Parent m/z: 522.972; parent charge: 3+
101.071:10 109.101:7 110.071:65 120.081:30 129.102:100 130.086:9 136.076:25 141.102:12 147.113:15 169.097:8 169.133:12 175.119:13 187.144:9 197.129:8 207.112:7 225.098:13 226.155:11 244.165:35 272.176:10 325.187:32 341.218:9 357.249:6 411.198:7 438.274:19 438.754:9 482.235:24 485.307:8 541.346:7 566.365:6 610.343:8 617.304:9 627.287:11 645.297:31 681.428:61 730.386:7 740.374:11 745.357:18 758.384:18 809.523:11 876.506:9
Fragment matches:
y1 +K 147.11
y2 +P 244.17
y3 +L 357.25
y4 +Q 485.31
y6 +PV 681.43
y6++ 341.22
y7 +K 809.52
b2 +HS 225.10
b4 +SV 411.20
b5 +A 482.24
b6 +Y 645.30
b7 +L 758.38
y1-H2O 129.10
y1-NH3 130.09
y2-H2O 226.16
b6-H2O 627.29
b7-H2O 740.37
a6 617.30
a7 730.39
internal PV-CO 169.13
internal PV 197.13
internal PVQ 325.19
internal PVQL 438.27
imm. Q 101.07
imm. H 110.07
imm. Y 136.08
Suggested sequence: HSSVAYLKPVQLPK
Match probability: 0.99
Mods: none | Elemental formula: C73H119N19O19 | Theoretical neutral mass: 1565.8930 Da | Cleavages seen: 10 of 13 | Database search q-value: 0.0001 | Protein: Leiomodin-3 (LMOD3, Q0VAK6) | Location: 544-557 | Organism: Homo sapiens

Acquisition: Species sampled: Homo sapiens. Sample conditions: material: right atrium biopsy; clinical group: mitral valve regurgitation; fraction: 5. Digestion: trypsin. Peptides were fragmented with HCD and the spectra were recorded on Q Exactive.